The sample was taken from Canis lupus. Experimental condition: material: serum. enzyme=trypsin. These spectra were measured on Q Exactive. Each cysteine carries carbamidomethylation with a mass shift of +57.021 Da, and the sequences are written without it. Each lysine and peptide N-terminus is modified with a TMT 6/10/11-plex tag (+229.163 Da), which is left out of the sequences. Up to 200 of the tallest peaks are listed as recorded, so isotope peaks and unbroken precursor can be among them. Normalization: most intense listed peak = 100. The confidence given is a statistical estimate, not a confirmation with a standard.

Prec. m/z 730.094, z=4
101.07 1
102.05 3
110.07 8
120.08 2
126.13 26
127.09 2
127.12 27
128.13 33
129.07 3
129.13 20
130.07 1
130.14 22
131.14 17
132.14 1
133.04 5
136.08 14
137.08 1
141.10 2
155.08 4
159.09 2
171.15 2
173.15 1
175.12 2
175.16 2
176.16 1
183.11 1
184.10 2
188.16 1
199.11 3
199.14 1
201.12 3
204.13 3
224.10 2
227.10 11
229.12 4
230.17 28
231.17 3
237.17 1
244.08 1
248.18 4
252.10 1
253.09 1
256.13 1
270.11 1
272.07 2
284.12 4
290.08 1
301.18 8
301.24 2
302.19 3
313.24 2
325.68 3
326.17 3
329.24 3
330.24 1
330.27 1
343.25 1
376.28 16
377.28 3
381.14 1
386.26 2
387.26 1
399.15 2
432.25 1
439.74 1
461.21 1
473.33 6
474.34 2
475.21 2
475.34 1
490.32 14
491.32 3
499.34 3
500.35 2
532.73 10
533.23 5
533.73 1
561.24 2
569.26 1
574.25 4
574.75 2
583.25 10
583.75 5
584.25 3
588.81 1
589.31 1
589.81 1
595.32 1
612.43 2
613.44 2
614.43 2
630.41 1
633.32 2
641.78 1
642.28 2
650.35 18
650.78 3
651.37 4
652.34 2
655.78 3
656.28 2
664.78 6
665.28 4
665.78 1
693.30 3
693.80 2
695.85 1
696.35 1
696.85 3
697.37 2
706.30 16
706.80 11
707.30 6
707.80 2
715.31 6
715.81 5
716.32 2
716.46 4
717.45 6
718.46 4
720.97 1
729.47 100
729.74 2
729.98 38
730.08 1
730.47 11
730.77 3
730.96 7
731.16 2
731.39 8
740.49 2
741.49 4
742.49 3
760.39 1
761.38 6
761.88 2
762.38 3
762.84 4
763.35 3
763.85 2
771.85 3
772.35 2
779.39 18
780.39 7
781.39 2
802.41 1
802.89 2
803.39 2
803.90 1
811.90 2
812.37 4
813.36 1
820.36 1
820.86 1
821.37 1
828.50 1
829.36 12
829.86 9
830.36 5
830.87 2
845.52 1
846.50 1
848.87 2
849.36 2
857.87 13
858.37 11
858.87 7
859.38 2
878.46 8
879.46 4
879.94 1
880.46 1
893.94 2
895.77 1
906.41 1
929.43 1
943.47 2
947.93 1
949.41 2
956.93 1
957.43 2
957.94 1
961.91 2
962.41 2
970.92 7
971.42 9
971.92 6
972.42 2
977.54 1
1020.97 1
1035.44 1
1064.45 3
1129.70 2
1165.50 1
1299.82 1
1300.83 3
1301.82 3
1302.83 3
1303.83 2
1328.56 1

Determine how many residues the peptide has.
21 amino acid residues.

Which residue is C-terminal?
Lysine, K.

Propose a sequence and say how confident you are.
AMYGCHDTYTLDGPEVVECNK
Est. probability: 99%

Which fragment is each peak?
128.13 [tag reporter]; 230.17 [intact tag]; 127.12 [tag reporter]; 126.13 [tag reporter]; 130.14 [tag reporter]; 129.13 [tag reporter]; 779.39 [y4]; 650.35 [y3]; 131.14 [tag reporter]; 706.30 [b10-H2O(2+)]; 376.28 [y1]; 136.08 [Imm-Y]; 490.32 [y2]; 857.87 [b13(2+)]; 829.36 [b12(2+)]; 706.80 [b10-H2O(2+) M+1]; 858.37 [b13(2+) M+1]; 227.10 [PE internal]; 532.73 [b7(2+)]; 583.25 [b8(2+)]; 829.86 [b12(2+) M+1]; 971.42 [b15(2+) M+1]; 878.46 [y5]; 110.07 [Imm-H]; 970.92 [b15(2+)]; 858.87 [b13(2+) M+2]; 780.39 [y4 M+1]; 715.31 [b10(2+)]; 761.38 [y4-H2O]; 664.78 [b9(2+)]; 707.30 [b10-H2O(2+) M+2]; 971.92 [b15(2+) M+2]; 583.75 [b8(2+) M+1]; 133.04 [Imm-C(cam)]; 830.36 [b12(2+) M+2]; 533.23 [b7(2+) M+1]; 715.81 [b10(2+) M+1]; 155.08 [GP internal]; 284.12 [GPE internal]; 574.25 [b8-H2O(2+)]; 229.12 [LD internal]; 879.46 [y5 M+1]; 812.37 [b5]; 762.84 [b11-H2O(2+)]; 665.28 [b9(2+) M+1]; 325.68 [y3(2+)]; 102.05 [Imm-E]; 377.28 [y1 M+1]; 199.11 [PE-CO internal]; 763.35 [b11-H2O(2+) M+1]; 655.78 [b9-H2O(2+)]; 231.17 [intact tag M+1]; 762.38 [y4-H2O M+1]; 584.25 [b8(2+) M+2]; 1064.45 [b7]; 326.17 [PEV internal]; 491.32 [y2 M+1]; 201.12 [LD-CO internal]; 771.85 [b11(2+)]; 830.87 [b12(2+) M+3]; 574.75 [b8-H2O(2+) M+1]; 781.39 [y4 M+2]; 656.28 [b9-H2O(2+) M+1]; 859.38 [b13(2+) M+3]; 707.80 [b10-H2O(2+) M+3]; 972.42 [b15(2+) M+3]; 716.32 [b10(2+) M+2]; 272.07 [EC-H2O internal]; 848.87 [b13-H2O(2+)]; 961.91 [b15-H2O(2+)]; 127.09 [GP-CO internal]; 772.35 [b11(2+) M+1]; 633.32 [y3-NH3]; 475.21 [b6(2+)]; 171.15 [VV-CO internal]; 763.85 [b11-H2O(2+) M+2]; 962.41 [b15-H2O(2+) M+1]; 399.15 [DGPE internal]; 849.36 [b13-H2O(2+) M+1]; 199.14 [VV internal]; 137.08 [Imm-Y M+1]; 432.25 [b2]; 1165.50 [b8]; 820.86 [b12-H2O(2+) M+1]; 820.36 [b12-H2O(2+)]; 665.78 [b9(2+) M+2]; 270.11 [DGP internal]; 880.46 [y5 M+2]; 1328.56 [b9]; 253.09 [HD internal]; 977.54 [y6]; 595.32 [b3]; 439.74 [y5(2+)]; 290.08 [EC internal]; 132.14 [tag reporter M+1]

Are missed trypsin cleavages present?
None.